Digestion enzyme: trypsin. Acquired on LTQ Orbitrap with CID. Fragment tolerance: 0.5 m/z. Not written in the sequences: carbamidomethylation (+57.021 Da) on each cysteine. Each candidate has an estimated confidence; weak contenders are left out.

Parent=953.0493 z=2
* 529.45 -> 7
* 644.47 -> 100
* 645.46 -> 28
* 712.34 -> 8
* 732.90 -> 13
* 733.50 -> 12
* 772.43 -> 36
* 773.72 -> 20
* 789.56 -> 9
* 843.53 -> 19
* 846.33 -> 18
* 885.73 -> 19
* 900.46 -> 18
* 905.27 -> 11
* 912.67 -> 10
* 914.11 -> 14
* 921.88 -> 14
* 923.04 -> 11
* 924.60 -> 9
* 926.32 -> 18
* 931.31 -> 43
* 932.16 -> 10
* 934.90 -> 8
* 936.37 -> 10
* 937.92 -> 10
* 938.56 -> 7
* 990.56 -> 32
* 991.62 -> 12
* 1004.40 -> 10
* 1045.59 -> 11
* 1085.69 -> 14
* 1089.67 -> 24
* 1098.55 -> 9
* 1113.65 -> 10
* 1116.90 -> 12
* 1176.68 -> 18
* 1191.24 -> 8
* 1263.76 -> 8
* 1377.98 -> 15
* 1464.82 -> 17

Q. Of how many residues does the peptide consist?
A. Residues: 18.

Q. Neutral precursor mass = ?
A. 1904.084 Da; that is (m/z − 1.00728) times 2.

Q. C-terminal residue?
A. R, that is, arginine.

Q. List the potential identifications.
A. TLLLSNSSVFAKPSLTAR
Assignment confidence: 0.99

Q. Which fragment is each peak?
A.
y6: 644.47
y7: 772.43
y8: 843.53
y9: 990.56
y10: 1089.67
y11: 1176.68
y12: 1263.76
y14: 1464.82
y14++: 732.90
y15++: 789.56
y5-H2O: 529.45
b7-NH3: 712.34
b10-NH3: 1045.59
y6 iso1: 645.46
y9 iso1: 991.62

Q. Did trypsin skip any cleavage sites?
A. It has none.

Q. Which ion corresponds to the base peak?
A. At m/z 644.47 the ion is y6, which denotes the last 6 residues (PSLTAR), charge 1+.

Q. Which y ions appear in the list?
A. y6, y7, y8, y9, y10, y11, y12, y14 and y15.